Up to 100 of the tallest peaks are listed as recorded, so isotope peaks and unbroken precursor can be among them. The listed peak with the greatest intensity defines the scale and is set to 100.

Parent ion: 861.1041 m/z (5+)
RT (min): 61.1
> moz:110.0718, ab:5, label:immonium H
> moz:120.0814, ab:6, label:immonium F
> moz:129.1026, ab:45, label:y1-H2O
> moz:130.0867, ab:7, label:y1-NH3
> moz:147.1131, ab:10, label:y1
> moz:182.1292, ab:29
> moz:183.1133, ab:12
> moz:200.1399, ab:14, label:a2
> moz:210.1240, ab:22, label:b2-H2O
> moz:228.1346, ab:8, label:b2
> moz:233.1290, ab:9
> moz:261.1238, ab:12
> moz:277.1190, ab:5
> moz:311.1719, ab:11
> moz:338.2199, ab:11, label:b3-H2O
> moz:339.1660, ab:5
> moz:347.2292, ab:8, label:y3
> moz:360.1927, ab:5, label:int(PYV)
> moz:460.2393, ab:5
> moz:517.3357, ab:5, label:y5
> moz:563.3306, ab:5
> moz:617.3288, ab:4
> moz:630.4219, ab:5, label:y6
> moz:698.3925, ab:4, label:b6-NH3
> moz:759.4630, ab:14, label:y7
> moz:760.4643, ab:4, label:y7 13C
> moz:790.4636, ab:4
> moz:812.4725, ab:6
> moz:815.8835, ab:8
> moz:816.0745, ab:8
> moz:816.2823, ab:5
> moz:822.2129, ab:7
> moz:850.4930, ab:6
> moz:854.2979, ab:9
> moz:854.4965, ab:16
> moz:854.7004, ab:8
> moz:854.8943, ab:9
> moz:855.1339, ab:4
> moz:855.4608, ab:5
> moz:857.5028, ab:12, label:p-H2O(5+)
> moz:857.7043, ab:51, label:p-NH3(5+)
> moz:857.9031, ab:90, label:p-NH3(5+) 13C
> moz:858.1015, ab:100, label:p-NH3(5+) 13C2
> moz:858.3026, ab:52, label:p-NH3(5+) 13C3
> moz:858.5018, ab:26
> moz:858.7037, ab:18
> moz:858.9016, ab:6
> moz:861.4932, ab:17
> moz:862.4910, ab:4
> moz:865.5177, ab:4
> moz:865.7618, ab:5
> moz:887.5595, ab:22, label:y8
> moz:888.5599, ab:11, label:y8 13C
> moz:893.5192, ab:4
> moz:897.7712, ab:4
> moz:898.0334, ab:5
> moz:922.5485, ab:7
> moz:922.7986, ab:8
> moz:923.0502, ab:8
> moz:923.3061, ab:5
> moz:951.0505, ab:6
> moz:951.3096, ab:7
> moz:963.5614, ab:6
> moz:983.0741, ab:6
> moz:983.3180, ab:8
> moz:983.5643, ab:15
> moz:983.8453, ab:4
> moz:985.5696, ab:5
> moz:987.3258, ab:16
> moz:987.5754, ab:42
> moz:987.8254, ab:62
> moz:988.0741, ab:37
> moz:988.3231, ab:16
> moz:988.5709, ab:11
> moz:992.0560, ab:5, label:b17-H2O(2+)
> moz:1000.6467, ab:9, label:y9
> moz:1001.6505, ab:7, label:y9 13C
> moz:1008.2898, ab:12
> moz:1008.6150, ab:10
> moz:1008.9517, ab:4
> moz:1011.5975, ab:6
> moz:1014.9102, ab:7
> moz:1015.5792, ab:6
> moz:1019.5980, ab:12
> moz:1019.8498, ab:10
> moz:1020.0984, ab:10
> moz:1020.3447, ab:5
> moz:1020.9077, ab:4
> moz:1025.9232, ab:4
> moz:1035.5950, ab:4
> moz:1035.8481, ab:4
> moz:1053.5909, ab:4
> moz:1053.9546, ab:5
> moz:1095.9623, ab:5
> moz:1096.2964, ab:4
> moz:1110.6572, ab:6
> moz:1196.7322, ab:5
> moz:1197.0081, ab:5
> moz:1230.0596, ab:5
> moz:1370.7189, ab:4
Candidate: QVKPYVEEGLHPQIIIRAFRTATQLAVNKIKEIAVTVK
Confidence: fairly high, 90%
Competing matches: none
Mods: none | Mass error: +1.3 ppm | Backbone bonds with an ion: 8 of 37 | Organism: Homo sapiens | Order not shown by the fragments: Q1-V2, K3-K29, A34-V35, T36-V37

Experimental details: The sample material stems from Homo sapiens. Cleaved with trypsin. The experiment used HCD for fragmentation.